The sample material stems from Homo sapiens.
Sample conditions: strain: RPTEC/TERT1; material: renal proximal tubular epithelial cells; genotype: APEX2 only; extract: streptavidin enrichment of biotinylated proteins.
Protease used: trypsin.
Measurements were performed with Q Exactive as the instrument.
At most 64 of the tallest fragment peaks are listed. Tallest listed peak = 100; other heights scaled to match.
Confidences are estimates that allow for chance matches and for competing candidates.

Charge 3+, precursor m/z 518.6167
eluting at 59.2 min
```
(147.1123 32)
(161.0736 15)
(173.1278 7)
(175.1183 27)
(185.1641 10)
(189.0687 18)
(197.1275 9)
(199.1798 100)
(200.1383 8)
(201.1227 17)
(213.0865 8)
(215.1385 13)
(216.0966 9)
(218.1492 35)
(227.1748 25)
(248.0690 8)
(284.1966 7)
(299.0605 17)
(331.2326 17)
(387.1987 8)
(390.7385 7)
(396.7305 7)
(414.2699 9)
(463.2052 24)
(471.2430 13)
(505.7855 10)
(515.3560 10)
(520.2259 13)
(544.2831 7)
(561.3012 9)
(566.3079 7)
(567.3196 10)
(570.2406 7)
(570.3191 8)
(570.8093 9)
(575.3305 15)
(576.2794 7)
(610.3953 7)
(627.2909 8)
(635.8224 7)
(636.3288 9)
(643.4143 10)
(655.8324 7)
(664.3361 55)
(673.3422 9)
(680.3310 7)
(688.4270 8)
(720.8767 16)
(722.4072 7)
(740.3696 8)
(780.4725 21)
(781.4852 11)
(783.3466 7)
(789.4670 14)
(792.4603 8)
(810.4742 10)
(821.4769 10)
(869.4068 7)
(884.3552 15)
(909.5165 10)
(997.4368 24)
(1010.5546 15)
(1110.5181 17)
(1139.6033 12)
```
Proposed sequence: LLGMETEHQALLAK (0.99)
Modifications: none | Calculated mass: 1552.8283 Da | Mass error: -0.0 ppm | Source protein: Tuftelin (TUFT1, Q9NNX1) | Organism: Homo sapiens | Precursor neutral mass: 1552.828 Da | Stretches of unproven order: none
Assigned peaks: y1 (147.1123), internal GM-CO (161.0736), internal GM (189.0687), a2 (199.1798), y2-H2O (200.1383), y2-NH3 (201.1227), y2 (218.1492), b2 (227.1748), b3 (284.1966), y3 (331.2326), y7²⁺ (390.7385), y9²⁺ (505.7855), y5 (515.3560), b5 (544.2831), y10-H2O²⁺ (561.3012), y11²⁺ (635.8224), y11²⁺+i (636.3288), y6 (643.4143), y12²⁺ (664.3361), y13²⁺ (720.8767), y7 (780.4725), y8 (909.5165), y9 (1010.5546), b10 (1110.5181), y10 (1139.6033)